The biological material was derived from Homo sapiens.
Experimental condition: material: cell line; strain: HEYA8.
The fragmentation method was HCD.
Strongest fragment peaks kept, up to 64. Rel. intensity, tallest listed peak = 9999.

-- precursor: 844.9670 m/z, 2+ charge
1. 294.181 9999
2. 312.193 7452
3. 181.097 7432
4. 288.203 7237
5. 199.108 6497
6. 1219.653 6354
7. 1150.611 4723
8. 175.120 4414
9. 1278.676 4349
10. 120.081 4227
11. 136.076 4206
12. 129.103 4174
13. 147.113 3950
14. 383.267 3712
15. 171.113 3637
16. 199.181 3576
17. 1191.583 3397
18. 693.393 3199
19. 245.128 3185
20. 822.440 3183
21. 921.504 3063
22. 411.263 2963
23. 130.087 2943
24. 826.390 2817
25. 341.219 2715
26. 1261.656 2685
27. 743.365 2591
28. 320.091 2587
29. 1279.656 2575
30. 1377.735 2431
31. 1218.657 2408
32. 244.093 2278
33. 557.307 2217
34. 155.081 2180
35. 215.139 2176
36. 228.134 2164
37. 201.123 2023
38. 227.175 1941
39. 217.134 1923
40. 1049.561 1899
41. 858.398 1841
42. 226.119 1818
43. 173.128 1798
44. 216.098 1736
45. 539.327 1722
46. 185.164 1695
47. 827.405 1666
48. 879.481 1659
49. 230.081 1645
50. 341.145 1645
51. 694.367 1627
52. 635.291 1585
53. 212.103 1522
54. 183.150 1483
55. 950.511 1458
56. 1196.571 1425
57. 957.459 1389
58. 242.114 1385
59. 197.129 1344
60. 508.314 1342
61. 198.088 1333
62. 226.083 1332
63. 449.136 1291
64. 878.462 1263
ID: PTLVQTQVEGGATLFK
Probability: 0.99
Modifications: none
Precursor error: +2.9 ppm
Backbone bonds with an ion: 11 of 15
Residues the ladder does not order: P1-T2, G10-A12, T13-L14
Peak assignments: 120.081 (Imm-F); 129.103 (y1-H2O+); 130.087 (y1-NH3+); 147.113 (y1+); 171.113 (a2+); 181.097 (b2-H2O+); 197.129 (internal-TL-H2O); 199.108 (b2+); 215.139 (internal-TL); 226.083 (internal-EGG-H2O); 228.134 (internal-VQ); 244.093 (internal-EGG); 294.181 (y2+); 312.193 (b3+); 341.219 (internal-LVQ); 383.267 (a4+); 411.263 (b4+); 508.314 (y4+); 539.327 (b5+); 693.393 (y7+); 822.440 (y8+); 921.504 (y9+); 1049.561 (y10+); 1150.611 (y11+); 1261.656 (y12-NH3+); 1278.676 (y12+); 1377.735 (y13+)